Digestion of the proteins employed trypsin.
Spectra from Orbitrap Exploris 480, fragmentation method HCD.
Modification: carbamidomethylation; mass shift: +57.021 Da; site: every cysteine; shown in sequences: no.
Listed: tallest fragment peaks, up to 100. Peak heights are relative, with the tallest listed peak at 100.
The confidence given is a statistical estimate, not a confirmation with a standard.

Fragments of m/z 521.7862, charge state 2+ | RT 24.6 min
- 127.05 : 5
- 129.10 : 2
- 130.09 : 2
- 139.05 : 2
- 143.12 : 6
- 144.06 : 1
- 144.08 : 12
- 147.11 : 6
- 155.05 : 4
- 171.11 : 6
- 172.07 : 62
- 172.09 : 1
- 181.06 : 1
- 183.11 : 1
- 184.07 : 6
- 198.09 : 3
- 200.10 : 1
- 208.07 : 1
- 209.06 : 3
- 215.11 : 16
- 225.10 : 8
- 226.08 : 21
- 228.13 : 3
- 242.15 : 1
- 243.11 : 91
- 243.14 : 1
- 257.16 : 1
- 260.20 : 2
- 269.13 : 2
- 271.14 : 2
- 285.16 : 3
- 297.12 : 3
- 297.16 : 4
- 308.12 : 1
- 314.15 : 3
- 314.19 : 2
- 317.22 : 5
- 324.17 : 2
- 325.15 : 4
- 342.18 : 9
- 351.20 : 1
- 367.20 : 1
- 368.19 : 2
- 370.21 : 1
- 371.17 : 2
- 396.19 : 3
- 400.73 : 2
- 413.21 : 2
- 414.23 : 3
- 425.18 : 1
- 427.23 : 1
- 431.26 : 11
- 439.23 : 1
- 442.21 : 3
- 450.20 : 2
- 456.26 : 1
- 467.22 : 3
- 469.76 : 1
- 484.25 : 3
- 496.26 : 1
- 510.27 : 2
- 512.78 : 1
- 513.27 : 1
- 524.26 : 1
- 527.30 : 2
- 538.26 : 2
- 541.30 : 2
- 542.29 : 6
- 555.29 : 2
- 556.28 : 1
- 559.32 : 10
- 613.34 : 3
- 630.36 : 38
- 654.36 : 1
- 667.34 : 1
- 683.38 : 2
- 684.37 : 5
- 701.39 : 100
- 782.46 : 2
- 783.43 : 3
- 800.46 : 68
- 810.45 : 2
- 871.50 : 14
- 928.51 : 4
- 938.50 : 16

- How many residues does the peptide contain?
  It has 11 residues.

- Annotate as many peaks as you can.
  y(1) +K: 147.11
y(2) +L: 260.20
y(3) +G: 317.22
y(4) +N: 431.26
y(5) +Q: 559.32
y(6) +A: 630.36
y(7) +A: 701.39
y(7)++: 351.20
y(8) +V: 800.46
y(8)++: 400.73
y(9) +A: 871.50
b(2) +NG: 172.07
b(3) +A: 243.11
b(4) +V: 342.18
b(5) +A: 413.21
b(6) +A: 484.25
y(1)-H2O: 129.10
y(1)-NH3: 130.09
y(4)-NH3: 414.23
y(5)-NH3: 542.29
y(7)-NH3: 684.37
y(8)-NH3: 783.43
b(2)-NH3: 155.05
b(3)-H2O: 225.10
b(3)-NH3: 226.08
b(4)-H2O: 324.17
b(4)-NH3: 325.15
b(5)-NH3: 396.19
b(6)-NH3: 467.22
a(2): 144.08
a(3): 215.11
a(6): 456.26
p-H2O++: 512.78
p-NH3++: 513.27
internal AV-CO: 143.12
internal AV: 171.11
internal AQ: 200.10
internal GAV: 228.13
internal AVA: 242.15
internal AAQ: 271.14
internal NGL: 285.16
internal AQN: 314.15
internal VAAQ: 370.21
internal AQNG: 371.17

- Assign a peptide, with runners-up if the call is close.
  {"NGAVAAQNGLK": "99%"}

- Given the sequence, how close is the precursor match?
  A theoretical m/z of 521.7856 puts the error at +1.1 ppm.

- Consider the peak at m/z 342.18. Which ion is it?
  You are looking at b(4) at m/z 342.18, which corresponds to the first 4 residues (NGAV), charge 1+.

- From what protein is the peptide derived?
  Vitellogenin (RvY_01318-1, A0A1D1UN12, Ramazzottius varieornatus), residues 531 to 541.